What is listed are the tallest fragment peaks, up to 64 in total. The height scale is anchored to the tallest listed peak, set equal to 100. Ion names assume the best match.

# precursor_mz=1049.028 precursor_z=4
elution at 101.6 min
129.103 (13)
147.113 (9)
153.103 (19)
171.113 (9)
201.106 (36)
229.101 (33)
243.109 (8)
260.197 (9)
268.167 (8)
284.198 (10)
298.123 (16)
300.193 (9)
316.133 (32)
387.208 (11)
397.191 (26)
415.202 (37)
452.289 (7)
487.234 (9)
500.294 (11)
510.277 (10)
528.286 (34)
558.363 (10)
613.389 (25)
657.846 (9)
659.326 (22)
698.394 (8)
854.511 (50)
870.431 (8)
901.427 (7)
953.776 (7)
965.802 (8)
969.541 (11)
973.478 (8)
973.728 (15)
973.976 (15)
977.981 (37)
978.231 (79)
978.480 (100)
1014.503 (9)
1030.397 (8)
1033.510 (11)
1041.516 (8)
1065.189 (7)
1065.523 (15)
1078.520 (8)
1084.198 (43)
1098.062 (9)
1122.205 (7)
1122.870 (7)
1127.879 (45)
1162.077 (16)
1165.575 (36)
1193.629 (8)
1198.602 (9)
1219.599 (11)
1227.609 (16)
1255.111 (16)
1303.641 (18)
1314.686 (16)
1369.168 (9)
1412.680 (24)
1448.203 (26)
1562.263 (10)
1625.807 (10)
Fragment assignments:
147.11: y(1)
260.20: y(2)
558.36: y(5)
854.51: y(8)
969.54: y(9)
1314.69: y(12)
657.85: y(12)++
510.28: y(14)+++
1033.51: y(18)++
1162.08: y(20)++
1219.60: y(21)++
1255.11: y(22)++
1369.17: y(24)++
1412.68: y(25)++
1448.20: y(26)++
965.80: y(26)+++
1041.52: y(28)+++
1065.19: y(29)+++
1625.81: y(30)++
1084.20: y(30)+++
1127.88: y(31)+++
1165.58: y(32)+++
1198.60: y(33)+++
1227.61: y(34)+++
1303.64: y(36)+++
977.98: y(36)++++
171.11: b(2)
284.20: b(3)
698.39: b(7)
129.10: y(1)-H2O
153.10: b(2)-H2O
201.11: int PM-CO
229.10: int PM
243.11: int GAN
268.17: int GIP
298.12: int PMS-H2O
300.19: int SVL
316.13: int PMS
415.20: int PMSV
528.29: int PMSVL
659.33: int PMSVLM
978.23: y(36)++++ isotope
978.48: y(36)++++ 2nd isotope
1065.52: y(29)+++ isotope
Leading candidate: LGIPMSVLMGANIASEVADEKFC[Carbamidomethyl]ETTIGC[Carbamidomethyl]KDPAQGQLLK isolated at M+1 (90%)
Modified residues: carbamidomethylation on C23 and carbamidomethylation on C29 | Theoretical neutral mass: 4191.0724 Da | Share of listed intensity explained: 82% | From protein: Glycerol-3-phosphate dehydrogenase [NAD(+)], cytoplasmic (GPD1, P21695)

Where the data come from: The sample analysed here came from Homo sapiens. The sample: material: kidney tissue; method: LC-MS/MS, Q Exactive HF. The proteins had been digested by trypsin. How were the ions fragmented? By HCD.